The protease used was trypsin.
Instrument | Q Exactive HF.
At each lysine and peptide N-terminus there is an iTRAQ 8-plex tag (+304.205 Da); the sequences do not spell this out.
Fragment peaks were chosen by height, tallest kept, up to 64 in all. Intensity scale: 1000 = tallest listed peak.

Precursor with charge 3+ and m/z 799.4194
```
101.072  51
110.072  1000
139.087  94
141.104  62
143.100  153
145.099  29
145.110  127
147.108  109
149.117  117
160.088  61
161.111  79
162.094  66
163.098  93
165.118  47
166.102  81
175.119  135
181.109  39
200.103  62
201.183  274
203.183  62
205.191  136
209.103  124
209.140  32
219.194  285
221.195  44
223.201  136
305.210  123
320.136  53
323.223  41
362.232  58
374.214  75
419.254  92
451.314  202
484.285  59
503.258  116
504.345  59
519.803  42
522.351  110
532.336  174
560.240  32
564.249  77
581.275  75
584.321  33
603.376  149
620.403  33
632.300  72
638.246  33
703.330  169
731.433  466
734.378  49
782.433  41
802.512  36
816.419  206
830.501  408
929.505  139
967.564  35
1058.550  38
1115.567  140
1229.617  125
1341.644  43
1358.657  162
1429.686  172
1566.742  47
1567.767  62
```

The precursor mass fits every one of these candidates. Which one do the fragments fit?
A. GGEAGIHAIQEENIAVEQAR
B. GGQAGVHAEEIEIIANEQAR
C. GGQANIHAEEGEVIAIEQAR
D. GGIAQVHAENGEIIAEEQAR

GGIAQVHAENGEIIAEEQAR, candidate D. b and y ion matches: 5 for A, 5 for B, 5 for C and 24 for D.

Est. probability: 99%
Fragment matches: 101.072 imm(Q), 110.072 imm(H), 175.119 y1, 181.109 int HA-CO, 200.103 int AQ, 209.103 int HA, 305.210 tag ion, 362.232 b1, 374.214 y3, 419.254 b2, 484.285 b7(2+), 503.258 y4, 504.345 a3, 519.803 b8(2+), 532.336 b3, 584.321 b9(2+), 603.376 b4, 632.300 y5, 703.330 y6, 731.433 b5, 734.378 b12(2+), 802.512 a6, 816.419 y7, 830.501 b6, 929.505 y8, 967.564 b7, 1058.550 y9, 1115.567 y10, 1229.617 y11, 1341.644 y12-NH3, 1358.657 y12, 1429.686 y13, 1566.742 y14